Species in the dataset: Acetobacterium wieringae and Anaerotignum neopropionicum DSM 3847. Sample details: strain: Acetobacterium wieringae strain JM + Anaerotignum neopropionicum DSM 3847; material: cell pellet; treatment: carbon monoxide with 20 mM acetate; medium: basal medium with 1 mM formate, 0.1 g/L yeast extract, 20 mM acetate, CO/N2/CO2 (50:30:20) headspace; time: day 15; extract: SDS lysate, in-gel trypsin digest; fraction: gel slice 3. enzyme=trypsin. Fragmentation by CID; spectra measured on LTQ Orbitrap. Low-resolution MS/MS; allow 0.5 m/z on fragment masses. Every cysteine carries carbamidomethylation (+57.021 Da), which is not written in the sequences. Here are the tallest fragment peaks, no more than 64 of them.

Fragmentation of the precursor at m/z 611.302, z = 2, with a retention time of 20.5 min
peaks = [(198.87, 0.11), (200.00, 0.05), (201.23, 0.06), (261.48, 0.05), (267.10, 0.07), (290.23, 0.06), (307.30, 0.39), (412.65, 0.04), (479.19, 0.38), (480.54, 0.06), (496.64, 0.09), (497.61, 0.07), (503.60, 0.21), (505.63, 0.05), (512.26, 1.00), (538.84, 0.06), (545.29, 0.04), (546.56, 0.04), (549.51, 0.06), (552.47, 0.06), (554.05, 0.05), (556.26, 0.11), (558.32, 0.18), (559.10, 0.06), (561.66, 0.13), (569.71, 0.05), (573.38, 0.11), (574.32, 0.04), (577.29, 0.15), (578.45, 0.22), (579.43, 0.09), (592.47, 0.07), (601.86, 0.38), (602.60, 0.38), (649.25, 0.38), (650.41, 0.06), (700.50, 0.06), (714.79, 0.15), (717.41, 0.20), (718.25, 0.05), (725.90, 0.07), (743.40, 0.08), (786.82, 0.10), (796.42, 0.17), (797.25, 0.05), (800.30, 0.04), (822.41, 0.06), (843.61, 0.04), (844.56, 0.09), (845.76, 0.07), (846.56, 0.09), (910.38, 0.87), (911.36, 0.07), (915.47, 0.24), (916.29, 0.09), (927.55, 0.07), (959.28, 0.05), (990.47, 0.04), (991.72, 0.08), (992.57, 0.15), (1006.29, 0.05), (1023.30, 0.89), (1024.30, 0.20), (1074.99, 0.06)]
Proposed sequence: VVINM[Oxidation]GLGDCK, secure
Calculated mass: 1220.5893 Da
Matched intensity: 61%
Bonds covered: 9 of 10
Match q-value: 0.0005
Protein match: Large ribosomal subunit protein uL5 (rplE, A0A1F2PKA6)
Position in protein: 34-44
Protein's organism: Acetobacterium wieringae
Order taken from the database: C10-K11
Fragment annotation:
| m/z | ion |
|---|---|
| 512.26 | y(9)^2 |
| 1023.30 | y(9) |
| 910.38 | y(8) |
| 307.30 | y(2) |
| 602.60 | parent-18^2 |
| 649.25 | y(6) |
| 479.19 | y(4) |
| 915.47 | b(9) |
| 1024.30 | y(9) isotope |
| 796.42 | y(7) |
| 561.66 | y(10)^2 |
| 556.26 | b(5)-17 |
| 573.38 | b(5) |
| 916.29 | b(9) isotope |
| 743.40 | b(7) |
| 911.36 | y(8) isotope |
| 592.47 | y(5) |
| 650.41 | y(6) isotope |
| 290.23 | y(2)-17 |
| 797.25 | y(7) isotope |
| 545.29 | a(5) |
| 800.30 | b(8) |